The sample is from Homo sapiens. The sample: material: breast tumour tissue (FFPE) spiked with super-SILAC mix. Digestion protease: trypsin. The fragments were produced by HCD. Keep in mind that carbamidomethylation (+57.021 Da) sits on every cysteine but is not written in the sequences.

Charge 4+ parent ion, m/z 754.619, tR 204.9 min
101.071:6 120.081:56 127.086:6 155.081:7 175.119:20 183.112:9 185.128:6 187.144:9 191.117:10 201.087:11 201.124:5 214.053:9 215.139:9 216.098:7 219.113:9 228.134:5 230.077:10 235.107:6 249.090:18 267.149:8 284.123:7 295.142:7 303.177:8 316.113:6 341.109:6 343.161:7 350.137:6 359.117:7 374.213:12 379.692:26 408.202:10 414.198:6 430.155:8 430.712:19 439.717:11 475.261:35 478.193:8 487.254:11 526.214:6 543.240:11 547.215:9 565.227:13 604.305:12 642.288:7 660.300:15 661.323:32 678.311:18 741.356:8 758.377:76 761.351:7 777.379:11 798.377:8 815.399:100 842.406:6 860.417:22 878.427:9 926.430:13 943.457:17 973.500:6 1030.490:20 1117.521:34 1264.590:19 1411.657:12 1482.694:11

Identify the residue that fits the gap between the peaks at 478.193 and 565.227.
The gap amounts to 87.034; the matching residue is serine (S) at residue mass 87.032.

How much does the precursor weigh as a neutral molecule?
3014.447 Da = 4 × (m/z − 1.00728).

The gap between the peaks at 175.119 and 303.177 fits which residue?
The gap amounts to 128.058; the matching residue is glutamine (Q) at residue mass 128.059.

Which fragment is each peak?
101.071 [Q immonium], 120.081 [F immonium], 127.086 [internal GP-CO], 155.081 [internal GP], 175.119 [y1], 183.112 [internal SL-H2O], 185.128 [internal LA], 187.144 [internal TL-CO], 191.117 [internal AF-CO], 201.087 [internal AE], 201.124 [internal SL], 215.139 [internal TL], 216.098 [internal QS], 219.113 [internal AF], 228.134 [internal NI], 230.077 [internal DN], 235.107 [internal FS], 249.090 [b2], 267.149 [internal FF-CO], 284.123 [internal PGE], 295.142 [internal FF], 303.177 [y2], 316.113 [internal AED], 341.109 [internal EDN-H2O], 343.161 [internal DNI], 350.137 [b3], 359.117 [internal EDN], 374.213 [y3], 379.692 [y7++], 408.202 [y8++], 414.198 [b4-CH4SO], 430.155 [internal AEDN], 475.261 [y4], 478.193 [b4], 547.215 [b5-H2O], 565.227 [b5], 604.305 [y5], 660.300 [b6-H2O], 661.323 [y6], 678.311 [b6], 741.356 [y7-NH3], 758.377 [y7], 777.379 [b7], 798.377 [y8-NH3], 815.399 [y8], 860.417 [b8-H2O], 878.427 [b8], 926.430 [y9-NH3], 943.457 [y9], 973.500 [b9-H2O], 1030.490 [y10], 1117.521 [y11], 1264.590 [y12], 1411.657 [y13], 1482.694 [y14]

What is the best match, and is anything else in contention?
{"TM[+15.9949]TQSLVTLAEDNIAFFSSQGPGETAQR": "high, 90%"}

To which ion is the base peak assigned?
m/z 815.399 is labelled y8, which refers to the last 8 residues (GPGETAQR), charge 1+.

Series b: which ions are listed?
b2, b3, b4, b5, b6, b7 and b8.

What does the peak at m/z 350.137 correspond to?
Ion: b3. m/z: 350.137. Corresponds to the first 3 residues (TMT), charge 1+.